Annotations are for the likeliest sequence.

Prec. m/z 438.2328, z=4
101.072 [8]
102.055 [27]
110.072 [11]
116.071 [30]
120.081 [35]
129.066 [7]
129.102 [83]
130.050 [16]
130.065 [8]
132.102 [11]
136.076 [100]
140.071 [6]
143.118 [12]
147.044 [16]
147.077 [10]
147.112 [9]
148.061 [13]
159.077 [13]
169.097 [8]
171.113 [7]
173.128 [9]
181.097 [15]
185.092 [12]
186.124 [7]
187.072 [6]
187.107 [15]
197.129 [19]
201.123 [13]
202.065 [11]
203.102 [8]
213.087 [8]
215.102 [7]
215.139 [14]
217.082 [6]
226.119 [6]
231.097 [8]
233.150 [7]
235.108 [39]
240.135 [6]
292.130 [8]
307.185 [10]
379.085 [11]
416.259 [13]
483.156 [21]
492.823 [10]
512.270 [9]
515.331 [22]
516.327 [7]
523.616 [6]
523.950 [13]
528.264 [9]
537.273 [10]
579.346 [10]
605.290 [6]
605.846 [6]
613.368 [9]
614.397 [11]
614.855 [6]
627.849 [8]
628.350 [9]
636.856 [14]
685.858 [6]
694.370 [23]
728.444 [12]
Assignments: y(1) +Q = 147.077 | y(3) +RL = 416.259 | y(4) +V = 515.331 | y(5) +V = 614.397 | y(6) +N = 728.444 | y(8)++ +KK = 492.823 | y(10)++ +ED = 614.855 | b(2) +YQ = 292.130 | y(1)-H2O = 129.066 | y(1)-NH3 = 130.050 | y(10)-H2O++ = 605.846 | immonium Q = 101.072 | immonium E = 102.055 | immonium Y = 136.076
Suggested sequence: YQTEEDKKNVVRLQ (99%)
Chemical formula: C75H124N22O26
Precursor mass error: -2.1 ppm
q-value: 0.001

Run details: Sampled organism(s): Siniperca chuatsi. Experimental condition: material: fermented fish (Chouguiyu); treatment: spontaneous fermentation; time: 8 days fermentation; extract: peptide extract (0.01 M HCl, ethanol deproteinised). Sample preparation did not include digestion with a protease. Mass spectrometer Q Exactive HF, fragmentation HCD.